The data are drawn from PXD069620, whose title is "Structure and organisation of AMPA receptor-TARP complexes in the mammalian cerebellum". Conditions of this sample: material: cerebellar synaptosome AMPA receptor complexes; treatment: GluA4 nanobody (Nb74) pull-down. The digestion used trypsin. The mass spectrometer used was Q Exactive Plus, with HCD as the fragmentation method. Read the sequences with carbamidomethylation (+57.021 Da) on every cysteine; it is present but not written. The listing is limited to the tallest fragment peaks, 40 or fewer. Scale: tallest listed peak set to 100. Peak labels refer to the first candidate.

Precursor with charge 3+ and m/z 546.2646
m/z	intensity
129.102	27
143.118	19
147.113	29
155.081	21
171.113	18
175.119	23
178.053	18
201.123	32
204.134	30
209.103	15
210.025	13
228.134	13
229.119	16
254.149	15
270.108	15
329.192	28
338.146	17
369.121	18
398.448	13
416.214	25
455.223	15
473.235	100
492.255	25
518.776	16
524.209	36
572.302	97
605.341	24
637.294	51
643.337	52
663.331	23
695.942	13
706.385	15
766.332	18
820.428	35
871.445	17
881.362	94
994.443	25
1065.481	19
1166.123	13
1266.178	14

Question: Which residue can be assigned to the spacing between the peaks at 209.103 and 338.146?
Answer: Gap: 129.043 | Match: glutamate (E) | Residue mass: 129.043

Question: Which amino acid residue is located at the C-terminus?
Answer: Lysine, K.

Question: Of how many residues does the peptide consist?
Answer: A total of 16 residues.

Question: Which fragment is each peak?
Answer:
147.113  y1
204.134  y2
416.214  y4
473.235  y5
572.302  y6
643.337  y7
871.445  y9
209.103  b2
338.146  b3
524.209  b5
637.294  b6
766.332  b7
881.362  b8
994.443  b9
1065.481  b10
129.102  y1-H2O
455.223  y5-H2O
143.118  internal AV-CO
155.081  internal GP
171.113  internal AV
201.123  internal DL-CO
228.134  internal AVG
229.119  internal DL
254.149  internal VGP
270.108  internal GPD

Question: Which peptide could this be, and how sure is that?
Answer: AHEGEIEDLAVGPDGK (prob. 0.99)

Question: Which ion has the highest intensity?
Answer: At m/z 473.235 the ion is y5, which denotes the last 5 residues (GPDGK), charge 1+.

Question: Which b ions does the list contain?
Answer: b2, b3, b5, b6, b7, b8, b9 and b10.

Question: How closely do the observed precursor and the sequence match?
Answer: m/z (calc) = 546.2653; error = -1.3 ppm.

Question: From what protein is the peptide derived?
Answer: Prolactin regulatory element-binding protein (A0A480ZCW0), residues 288 to 303 (not unique: other genes encoding it, 11).